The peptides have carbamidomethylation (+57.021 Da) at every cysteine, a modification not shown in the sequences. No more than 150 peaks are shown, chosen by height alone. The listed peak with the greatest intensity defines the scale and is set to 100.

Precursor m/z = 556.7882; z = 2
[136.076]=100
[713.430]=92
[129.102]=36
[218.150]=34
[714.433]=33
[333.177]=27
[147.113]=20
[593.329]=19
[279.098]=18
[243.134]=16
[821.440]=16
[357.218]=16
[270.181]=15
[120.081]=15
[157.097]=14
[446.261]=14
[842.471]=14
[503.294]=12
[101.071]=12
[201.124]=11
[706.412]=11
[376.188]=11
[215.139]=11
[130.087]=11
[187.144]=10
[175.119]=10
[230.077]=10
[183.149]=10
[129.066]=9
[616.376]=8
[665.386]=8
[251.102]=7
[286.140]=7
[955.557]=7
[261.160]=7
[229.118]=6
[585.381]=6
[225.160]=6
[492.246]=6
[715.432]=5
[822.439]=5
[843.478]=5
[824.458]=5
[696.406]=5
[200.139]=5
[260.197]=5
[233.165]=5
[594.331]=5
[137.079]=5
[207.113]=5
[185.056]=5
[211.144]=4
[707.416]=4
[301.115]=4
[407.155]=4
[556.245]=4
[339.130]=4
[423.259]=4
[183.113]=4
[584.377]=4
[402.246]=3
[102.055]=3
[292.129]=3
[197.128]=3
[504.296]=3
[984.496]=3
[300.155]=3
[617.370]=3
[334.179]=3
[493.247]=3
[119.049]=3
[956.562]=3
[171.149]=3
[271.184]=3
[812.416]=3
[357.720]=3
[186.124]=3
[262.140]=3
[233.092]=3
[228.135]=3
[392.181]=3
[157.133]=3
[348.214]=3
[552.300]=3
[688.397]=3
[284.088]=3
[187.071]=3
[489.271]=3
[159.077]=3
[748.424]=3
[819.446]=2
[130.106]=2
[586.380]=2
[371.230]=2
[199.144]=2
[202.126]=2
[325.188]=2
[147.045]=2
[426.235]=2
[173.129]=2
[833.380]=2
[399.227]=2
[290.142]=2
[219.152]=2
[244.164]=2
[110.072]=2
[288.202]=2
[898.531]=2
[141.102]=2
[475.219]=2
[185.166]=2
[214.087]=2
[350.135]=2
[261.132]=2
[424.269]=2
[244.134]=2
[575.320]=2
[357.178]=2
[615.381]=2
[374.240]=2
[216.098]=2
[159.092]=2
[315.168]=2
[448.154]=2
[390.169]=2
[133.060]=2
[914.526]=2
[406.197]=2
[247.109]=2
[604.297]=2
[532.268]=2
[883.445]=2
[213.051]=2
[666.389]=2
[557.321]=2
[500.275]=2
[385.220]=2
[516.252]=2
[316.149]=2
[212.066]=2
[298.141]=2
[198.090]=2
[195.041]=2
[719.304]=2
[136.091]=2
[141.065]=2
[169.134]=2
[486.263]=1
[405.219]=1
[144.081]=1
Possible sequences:
  GAYDIFLN[+0.9840]AK (0.99)
Formula: C52H77N11O16
Monoisotopic mass: 1111.5550 Da
Bond coverage: 8 of 9
Order not shown by the fragments: G1-A2
Assignments:
m/z 147.113: y1+
m/z 218.150: y2+
m/z 333.177: y3+
m/z 446.261: y4+
m/z 593.329: y5+
m/z 706.412: y6+
m/z 821.440: y7+
m/z 984.496: y8+
m/z 129.066: b2+
m/z 292.129: b3+
m/z 407.155: b4+
m/z 129.102: y1-H2O+
m/z 130.087: y1-NH3+
m/z 200.139: y2-H2O+
m/z 201.124: y2-NH3+
m/z 315.168: y3-H2O+
m/z 316.149: y3-NH3+
m/z 101.071: a2+
m/z 300.155: int(LN[+0.9840]A)
m/z 350.135: int(AYD)
m/z 376.188: int(DIF)
m/z 392.181: int(YDI)
m/z 489.271: int(DIFL)
m/z 120.081: immonium F
m/z 136.076: immonium Y
m/z 130.106: y1-H2O+ 13C
m/z 137.079: immonium Y 13C
m/z 202.126: y2-NH3+ 13C
m/z 219.152: y2+ 13C
m/z 334.179: y3+ 13C
m/z 594.331: y5+ 13C
m/z 707.416: y6+ 13C
m/z 822.439: y7+ 13C

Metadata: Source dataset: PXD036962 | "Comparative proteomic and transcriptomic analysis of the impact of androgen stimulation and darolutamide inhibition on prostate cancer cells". Source species: Homo sapiens. Sample conditions: strain: VCaP; material: prostate cancer cell line. The digesting enzyme was trypsin. Which instrument and fragmentation? Q Exactive Plus and HCD.